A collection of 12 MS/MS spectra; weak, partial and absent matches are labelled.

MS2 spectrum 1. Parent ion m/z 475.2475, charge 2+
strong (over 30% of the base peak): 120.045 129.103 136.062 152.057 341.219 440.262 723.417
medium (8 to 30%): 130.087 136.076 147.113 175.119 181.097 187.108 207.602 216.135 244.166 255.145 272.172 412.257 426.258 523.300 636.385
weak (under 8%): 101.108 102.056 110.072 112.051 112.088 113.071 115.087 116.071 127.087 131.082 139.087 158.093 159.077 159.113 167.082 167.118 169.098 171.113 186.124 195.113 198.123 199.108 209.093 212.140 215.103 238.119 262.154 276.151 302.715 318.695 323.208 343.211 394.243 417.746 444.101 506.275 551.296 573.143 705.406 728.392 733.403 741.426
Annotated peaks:
175.119  y1
272.172  y2
343.211  y3
440.262  y4
216.135  b2
158.093  y1-NH3
255.145  y2-NH3
523.300  y5-H3PO4
262.154  y5-H3PO4++
636.385  y6-H3PO4
318.695  y6-H3PO4++
723.417  y7-H3PO4
198.123  b2-H2O
199.108  b2-NH3
412.257  b4-H3PO4
101.108  a1
426.258  prec-H3PO4++
112.088  imm. R-NH3
Top candidate: KSLT(ph)PAPR
Estimated confidence: secure
PTMs: phosphorylation on T4; Formula: C38H69N12O14P; Monoisotopic mass: 948.4794 Da; Error: +1.1 ppm; Source protein: CENP-C homolog (cen-c, Q7RV28); Measured neutral mass: 948.480 Da

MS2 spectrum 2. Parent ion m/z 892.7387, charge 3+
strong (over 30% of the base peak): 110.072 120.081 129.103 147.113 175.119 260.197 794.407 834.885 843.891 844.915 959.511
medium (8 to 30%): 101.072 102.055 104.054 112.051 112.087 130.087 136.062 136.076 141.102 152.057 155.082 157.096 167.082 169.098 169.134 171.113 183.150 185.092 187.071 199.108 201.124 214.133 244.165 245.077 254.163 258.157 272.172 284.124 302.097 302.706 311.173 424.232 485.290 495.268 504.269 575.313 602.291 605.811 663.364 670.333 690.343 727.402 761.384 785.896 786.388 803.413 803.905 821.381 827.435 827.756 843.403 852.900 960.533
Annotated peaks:
147.113  y1
260.197  y2
504.269  y4
959.511  y9
258.157  b2
129.103  y1-H2O
130.087  y1-NH3
761.384  y14-H3PO4++
424.232  b4-H3PO4
495.268  b5-H3PO4
663.364  b7-H3PO4
605.811  b12-H3PO4++
670.333  b13-H3PO4++
101.072  imm. Q
102.055  imm. E
110.072  imm. H
112.087  imm. R-NH3
Top candidate: RTPS(ph)APAPAQHNELS(ph)PSATVEDLK
Estimated confidence: favoured
Alternative assignments: RT(ph)PSAPAPAQHNELS(ph)PSATVEDLK - outside chance
The site of the modification is ambiguous.
Source protein: CBM21 domain-containing protein (NCU08779, U9W3Q8); Measured neutral mass: 2675.194 Da

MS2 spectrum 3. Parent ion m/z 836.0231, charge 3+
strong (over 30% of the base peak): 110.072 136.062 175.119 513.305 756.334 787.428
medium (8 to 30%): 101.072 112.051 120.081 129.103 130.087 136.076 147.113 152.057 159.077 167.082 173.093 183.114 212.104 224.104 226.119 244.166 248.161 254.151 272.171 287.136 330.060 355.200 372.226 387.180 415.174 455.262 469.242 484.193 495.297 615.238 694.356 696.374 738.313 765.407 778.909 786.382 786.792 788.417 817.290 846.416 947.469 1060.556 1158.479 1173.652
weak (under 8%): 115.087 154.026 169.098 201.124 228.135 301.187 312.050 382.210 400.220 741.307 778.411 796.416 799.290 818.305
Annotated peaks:
147.113  y1
248.161  y2
513.305  y5
159.077  b2
129.103  y1-H2O
130.087  y1-NH3
301.187  y3-H2O
495.297  y5-H2O
696.374  y7-H3PO4
1158.479  b11-H2O
101.072  imm. Q
120.081  imm. F
Top candidate: AST(ph)PDKQPPSSFM(ox)LENS(ph)PPATK
Estimated confidence: outside chance
Alternative assignments: ASTPDKQPPS(ph)SFM(ox)LENS(ph)PPATK - outside chance; ASTPDKQPPSS(ph)FM(ox)LENS(ph)PPATK - outside chance
The site of the modification is ambiguous.
Measured neutral mass: 2505.047 Da

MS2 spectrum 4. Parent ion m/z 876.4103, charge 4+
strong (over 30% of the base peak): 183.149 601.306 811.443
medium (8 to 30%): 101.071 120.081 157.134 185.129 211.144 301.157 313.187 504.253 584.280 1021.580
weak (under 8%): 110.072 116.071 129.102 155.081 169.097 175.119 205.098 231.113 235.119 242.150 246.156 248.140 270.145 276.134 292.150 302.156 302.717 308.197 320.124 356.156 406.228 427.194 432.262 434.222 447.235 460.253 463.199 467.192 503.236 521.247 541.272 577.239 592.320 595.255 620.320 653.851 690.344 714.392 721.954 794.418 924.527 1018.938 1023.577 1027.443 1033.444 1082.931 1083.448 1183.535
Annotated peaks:
175.119  y1
246.156  y2
447.235  y4
504.253  y5
601.306  y6
301.157  y6++
714.392  y7
811.443  y8
406.228  y8++
924.527  y9
1021.580  y10
185.129  b2
313.187  b3
460.253  b4
584.280  y6-NH3
292.150  y6-H2O++
794.418  y8-NH3
157.134  a2
432.262  a4
155.081  internal PG
169.097  internal PA
183.149  internal PI-CO
205.098  internal FG
211.144  internal PI
235.119  internal PH
242.150  internal IQ
248.140  internal QF-CO
276.134  internal QF
308.197  internal PIP
320.124  internal GFD
356.156  internal PGSN
427.194  internal THST
467.192  internal FGFD
101.071  imm. Q
110.072  imm. H
120.081  imm. F
Top candidate: AIQFGFDES(ph)PAITHSTPHAAGS(ph)VPIPIPGSNAR
Estimated confidence: outside chance
Alternative assignments: AIQFGFDES(ph)PAITHST(ph)PHAAGSVPIPIPGSNAR - outside chance; AIQFGFDESPAITHST(ph)PHAAGS(ph)VPIPIPGSNAR - outside chance; AIQFGFDES(ph)PAITHS(ph)TPHAAGSVPIPIPGSNAR - outside chance
The site of the modification is ambiguous.
Measured neutral mass: 3501.612 Da

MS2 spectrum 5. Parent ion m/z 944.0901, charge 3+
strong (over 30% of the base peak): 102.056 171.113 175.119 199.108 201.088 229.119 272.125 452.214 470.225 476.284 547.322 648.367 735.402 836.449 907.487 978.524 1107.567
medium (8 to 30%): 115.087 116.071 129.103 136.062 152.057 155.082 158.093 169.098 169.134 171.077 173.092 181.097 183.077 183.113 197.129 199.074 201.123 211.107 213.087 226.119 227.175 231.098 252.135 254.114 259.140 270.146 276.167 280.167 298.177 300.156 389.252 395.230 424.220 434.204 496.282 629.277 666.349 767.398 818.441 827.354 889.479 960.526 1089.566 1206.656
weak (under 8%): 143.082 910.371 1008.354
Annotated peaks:
175.119  y1
276.167  y2
389.252  y3
476.284  y4
547.322  y5
648.367  y6
735.402  y7
836.449  y8
907.487  y9
978.524  y10
1107.567  y11
201.088  b2
272.125  b3
470.225  b5
666.349  b7
767.398  b8
158.093  y1-NH3
259.140  y2-NH3
818.441  y8-H2O
889.479  y9-H2O
1089.566  y11-H2O
183.077  b2-H2O
254.114  b3-H2O
452.214  b5-H2O
102.056  a1
173.092  a2
115.087  internal AA-CO
143.082  internal AA
169.098  internal AP
169.134  internal PV-CO
171.113  internal PT-CO
181.097  internal PT-H2O
183.113  internal VT-H2O
197.129  internal PV
199.108  internal PT
201.123  internal VT
211.107  internal EV-H2O
213.087  internal ET-H2O
229.119  internal EV
231.098  internal ET
252.135  internal APT-H2O
270.146  internal APT
280.167  internal TPV-H2O
298.177  internal TPV
300.156  internal VEA
395.230  internal PTPV
Top candidate: EAAPTPVTS(ph)EDSETEVEAATSTASLTR
Estimated confidence: outside chance
Alternative assignments: EAAPTPVTSEDS(ph)ETEVEAATSTASLTR - outside chance; EAAPTPVTSEDSET(ph)EVEAATSTASLTR - outside chance
The site of the modification is ambiguous.
Source protein: ER membrane protein (pkr1, Q7SE67); Measured neutral mass: 2829.248 Da

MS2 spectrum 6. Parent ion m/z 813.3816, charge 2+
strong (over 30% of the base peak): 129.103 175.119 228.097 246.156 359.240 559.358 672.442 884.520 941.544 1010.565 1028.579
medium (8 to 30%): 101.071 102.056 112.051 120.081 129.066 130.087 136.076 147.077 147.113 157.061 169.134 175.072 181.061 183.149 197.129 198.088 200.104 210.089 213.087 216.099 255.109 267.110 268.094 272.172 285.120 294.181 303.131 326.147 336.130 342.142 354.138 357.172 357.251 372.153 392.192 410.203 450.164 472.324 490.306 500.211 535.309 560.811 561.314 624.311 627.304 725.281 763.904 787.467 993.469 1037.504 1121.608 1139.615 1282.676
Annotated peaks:
175.119  y1
246.156  y2
359.240  y3
472.324  y4
559.358  y5
672.442  y6
787.467  y7
884.520  y8
941.544  y9
1028.579  y10
175.072  b2
303.131  b4
1010.565  y10-H2O
1139.615  y11-NH3
1282.676  y13-H3PO4
157.061  b2-H2O
228.097  b3-H2O
285.120  b4-H2O
372.153  b5-H3PO4
500.211  b6-H3PO4
147.077  a2
129.066  internal AG
198.088  internal QS-H2O
213.087  internal PD
216.099  internal QS
101.071  imm. Q
Top candidate: SSAGS(ph)QSGPDISLLAR
Estimated confidence: probable
PTMs: phosphorylation on S5; Formula: C63H109N20O28P; Monoisotopic mass: 1624.7458 Da; Error: +1.8 ppm; Source protein: DNA-binding protein cre-1 (cre-1, O59958); Measured neutral mass: 1624.749 Da

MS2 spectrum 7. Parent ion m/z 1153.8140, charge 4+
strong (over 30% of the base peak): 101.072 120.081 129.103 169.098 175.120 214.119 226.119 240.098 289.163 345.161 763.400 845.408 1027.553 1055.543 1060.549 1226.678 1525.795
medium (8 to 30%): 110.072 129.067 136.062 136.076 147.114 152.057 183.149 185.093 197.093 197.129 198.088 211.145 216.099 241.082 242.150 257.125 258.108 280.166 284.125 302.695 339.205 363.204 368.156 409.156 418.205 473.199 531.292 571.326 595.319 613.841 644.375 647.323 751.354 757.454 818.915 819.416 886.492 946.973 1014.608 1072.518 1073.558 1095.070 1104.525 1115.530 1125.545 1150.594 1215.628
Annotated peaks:
175.120  y1
289.163  y2
418.205  y3
531.292  y4
644.375  y5
757.454  y6
886.492  y7
1014.608  y8
1226.678  y10
613.841  y10++
1525.795  y13
763.400  y13++
1060.549  y18++
214.119  b2
345.161  b3
1115.530  b9
818.915  y14-NH3++
946.973  y16-NH3++
1095.070  y19-H3PO4++
1215.628  y21-H3PO4++
197.093  b2-NH3
183.149  internal PI-CO
185.093  internal PS
198.088  internal QS-H2O
211.145  internal PI
216.099  internal QS
226.119  internal QP
240.098  internal QE-H2O
242.150  internal QI
257.125  internal QQ
258.108  internal QE
339.205  internal PIQ
409.156  internal NMY
473.199  internal QSQE
595.319  internal PIQQQ
101.072  imm. Q
110.072  imm. H
136.076  imm. Y
819.416  y14-NH3++ isotope
Top candidate: VNMYLTQHQQQQSQEQIIQS(ph)PIQQQPSDPDKELLLENR
Estimated confidence: probable
PTMs: phosphorylation on S20; Formula: C193H312N57O70PS; Monoisotopic mass: 4611.2065 Da; Error: +4.4 ppm; Source protein: Uncharacterized protein (NCU07191, Q7RZ13); Measured neutral mass: 4611.227 Da

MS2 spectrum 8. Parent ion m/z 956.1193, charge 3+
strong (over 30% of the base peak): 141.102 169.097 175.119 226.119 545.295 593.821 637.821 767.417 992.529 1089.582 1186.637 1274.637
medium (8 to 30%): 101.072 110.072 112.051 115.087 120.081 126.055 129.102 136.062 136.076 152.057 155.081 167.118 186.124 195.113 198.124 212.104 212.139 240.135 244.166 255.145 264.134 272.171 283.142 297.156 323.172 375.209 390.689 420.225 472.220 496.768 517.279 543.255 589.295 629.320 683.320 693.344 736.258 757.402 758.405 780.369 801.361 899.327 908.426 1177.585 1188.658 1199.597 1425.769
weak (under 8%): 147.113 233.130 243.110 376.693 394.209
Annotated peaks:
175.119  y1
272.171  y2
767.417  y7
992.529  y9
496.768  y9++
1089.582  y10
545.295  y10++
1186.637  y11
593.821  y11++
1425.769  y14
899.327  b7
255.145  y2-NH3
243.110  b2-H2O
801.361  b7-H3PO4
233.130  a2
212.104  internal GPG
226.119  internal PGA
240.135  internal APA
283.142  internal GPGA
297.156  internal GAPA
323.172  internal PPQ
394.209  internal PGAPA
420.225  internal PPPQ
472.220  internal PNYP
517.279  internal PPPQP
543.255  internal PYGPGA
101.072  imm. Q
136.076  imm. Y
Top candidate: YPPS(ph)PNYPYGPGAPAAPPPQPQQAAPR
Estimated confidence: probable
PTMs: phosphorylation on S4; Formula: C129H185N34O39P; Monoisotopic mass: 2865.3276 Da; Error: +3.0 ppm; Source protein: Zn(2)-C6 fungal-type domain-containing protein (NCU01924, V5IQM8); Measured neutral mass: 2865.336 Da

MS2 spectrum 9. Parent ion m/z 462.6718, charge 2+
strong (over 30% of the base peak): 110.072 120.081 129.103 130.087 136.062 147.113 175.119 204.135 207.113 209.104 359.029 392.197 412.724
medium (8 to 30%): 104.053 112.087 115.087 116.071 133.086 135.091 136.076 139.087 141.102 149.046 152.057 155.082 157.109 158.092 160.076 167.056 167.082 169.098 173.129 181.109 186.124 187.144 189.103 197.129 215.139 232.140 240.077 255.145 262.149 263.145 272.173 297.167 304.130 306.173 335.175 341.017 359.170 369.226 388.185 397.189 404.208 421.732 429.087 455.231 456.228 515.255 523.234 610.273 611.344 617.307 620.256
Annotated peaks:
147.113  y1
204.135  y2
335.175  y3
392.197  y4
523.234  y5
610.273  y6
129.103  y1-H2O
130.087  y1-NH3
186.124  y2-H2O
304.130  b3-H3PO4
104.053  imm. M
120.081  imm. F
Top candidate: S(ph)FSMGMGK
Estimated confidence: secure
PTMs: phosphorylation on S1; Formula: C35H58N9O14PS2; Monoisotopic mass: 923.3282 Da; Error: +0.9 ppm; Source protein: non-specific serine/threonine protein kinase (stk-16, V5IQZ8); Measured neutral mass: 923.329 Da

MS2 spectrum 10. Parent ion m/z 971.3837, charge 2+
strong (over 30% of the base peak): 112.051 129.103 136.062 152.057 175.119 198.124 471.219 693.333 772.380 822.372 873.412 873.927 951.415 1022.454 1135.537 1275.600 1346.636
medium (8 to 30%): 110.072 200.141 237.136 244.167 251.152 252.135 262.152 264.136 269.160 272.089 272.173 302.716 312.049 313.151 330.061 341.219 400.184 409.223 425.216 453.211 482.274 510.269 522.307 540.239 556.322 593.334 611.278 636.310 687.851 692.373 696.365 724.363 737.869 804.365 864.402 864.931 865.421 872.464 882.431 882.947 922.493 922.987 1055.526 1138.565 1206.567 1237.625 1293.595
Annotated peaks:
175.119  y1
262.152  y2
425.216  y3
636.310  y5
693.333  y6
822.372  y7
951.415  y8
1022.454  y9
1135.537  y10
1206.567  y11
804.365  y7-H2O
1275.600  y12-H3PO4
1346.636  y13-H3PO4
737.869  y14-H3PO4++
272.089  b3-H3PO4
400.184  b4-H3PO4
471.219  b5-H3PO4
Top candidate: SDS(ph)KAS(ph)AIAEEGPNYSR
Estimated confidence: uncertain
Alternative assignments: S(ph)DSKAS(ph)AIAEEGPNYSR - uncertain
The site of the modification is ambiguous.
Source protein: AB hydrolase-1 domain-containing protein (NCU11287, A7UWH6); Measured neutral mass: 1940.753 Da

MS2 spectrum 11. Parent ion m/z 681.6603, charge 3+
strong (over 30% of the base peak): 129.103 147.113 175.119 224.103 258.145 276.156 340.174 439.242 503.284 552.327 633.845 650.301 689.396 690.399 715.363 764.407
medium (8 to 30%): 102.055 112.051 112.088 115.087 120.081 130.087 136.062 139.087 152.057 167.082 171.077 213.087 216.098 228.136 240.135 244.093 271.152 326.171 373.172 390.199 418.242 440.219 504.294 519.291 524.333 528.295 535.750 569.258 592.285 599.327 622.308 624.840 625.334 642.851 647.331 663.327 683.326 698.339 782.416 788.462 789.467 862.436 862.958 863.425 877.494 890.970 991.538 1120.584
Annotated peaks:
175.119  y1
418.242  y4
519.291  y5
689.396  y7
788.462  y8
167.082  b2-H3PO4
224.103  b3-H3PO4
112.088  imm. R-NH3
Top candidate: S(ph)PGSSRPGYNTAVGLTGVSR
Estimated confidence: probable
PTMs: phosphorylation on S1; Formula: C82H136N27O32P; Monoisotopic mass: 2041.9582 Da; Error: +0.4 ppm; Source protein: R3H domain-containing protein (NCU05343, V5IP92); Measured neutral mass: 2041.959 Da

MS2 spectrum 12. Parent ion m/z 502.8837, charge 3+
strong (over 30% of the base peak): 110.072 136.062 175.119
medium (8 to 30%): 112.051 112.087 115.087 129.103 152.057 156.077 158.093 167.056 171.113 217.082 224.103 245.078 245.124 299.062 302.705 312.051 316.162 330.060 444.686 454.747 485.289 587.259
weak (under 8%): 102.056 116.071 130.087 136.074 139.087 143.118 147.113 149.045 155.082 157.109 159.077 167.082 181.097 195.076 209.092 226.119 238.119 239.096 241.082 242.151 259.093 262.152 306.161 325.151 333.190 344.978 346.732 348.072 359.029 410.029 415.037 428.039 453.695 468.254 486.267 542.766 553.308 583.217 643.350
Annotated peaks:
156.077  y1
587.259  y5
542.766  y10++
167.082  b2-H3PO4
224.103  b3-H3PO4
325.151  b4-H3PO4
110.072  imm. H
136.074  imm. Y
Top candidate: S(ph)PGTPGTNKPNGYH
Estimated confidence: probable
PTMs: phosphorylation on S1; Formula: C61H92N19O24P; Monoisotopic mass: 1505.6300 Da; Error: -0.5 ppm; Source protein: Alpha-actinin (NCU06429, Q7RYY6); Measured neutral mass: 1505.629 Da

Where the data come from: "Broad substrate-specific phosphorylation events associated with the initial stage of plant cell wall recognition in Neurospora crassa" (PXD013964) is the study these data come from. Taxon: Neurospora crassa. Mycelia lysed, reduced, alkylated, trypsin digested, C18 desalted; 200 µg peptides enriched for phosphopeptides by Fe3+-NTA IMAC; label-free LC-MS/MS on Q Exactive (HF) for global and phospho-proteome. The proteins had been digested by trypsin.